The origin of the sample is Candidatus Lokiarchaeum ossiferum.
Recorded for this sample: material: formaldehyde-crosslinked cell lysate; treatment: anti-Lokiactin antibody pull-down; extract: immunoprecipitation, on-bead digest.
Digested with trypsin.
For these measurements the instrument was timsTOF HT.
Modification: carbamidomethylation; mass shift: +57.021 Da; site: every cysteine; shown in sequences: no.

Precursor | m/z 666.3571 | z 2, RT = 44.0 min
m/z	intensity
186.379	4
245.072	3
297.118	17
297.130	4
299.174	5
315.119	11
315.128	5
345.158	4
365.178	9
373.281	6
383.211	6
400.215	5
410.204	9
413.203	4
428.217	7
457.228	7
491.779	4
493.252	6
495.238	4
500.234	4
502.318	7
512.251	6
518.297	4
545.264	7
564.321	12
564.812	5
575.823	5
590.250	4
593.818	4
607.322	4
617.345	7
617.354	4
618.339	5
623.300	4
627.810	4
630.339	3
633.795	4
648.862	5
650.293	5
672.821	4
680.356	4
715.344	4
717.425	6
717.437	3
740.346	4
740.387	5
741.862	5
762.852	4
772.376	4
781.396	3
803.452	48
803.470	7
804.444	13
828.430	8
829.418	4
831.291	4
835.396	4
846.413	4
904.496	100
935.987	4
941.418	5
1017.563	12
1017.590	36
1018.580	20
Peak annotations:
- b3-18, 297.118
- internal-GQI, 299.174
- b3, 315.128
- y3, 373.281
- b4-18, 410.204
- b4, 428.217
- internal-VDEI, 457.228
- y4, 502.318
- y10-18^2+, 564.321
- y10-17^2+, 564.812
- y5, 617.354
- y7, 803.452
- y8, 904.496
- b9-18, 941.418
- y9, 1017.590
Proposed sequence: EGQITSVDEILK
Confidence in the match: 0.99
Modified residues: none | Chemical formula: C57H98N14O22 | Calculated monoisotopic mass: 1330.6980 Da | Precursor error: +1.2 ppm | Intensity explained: 51% | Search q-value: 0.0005 | Precursor neutral mass: 1330.700 Da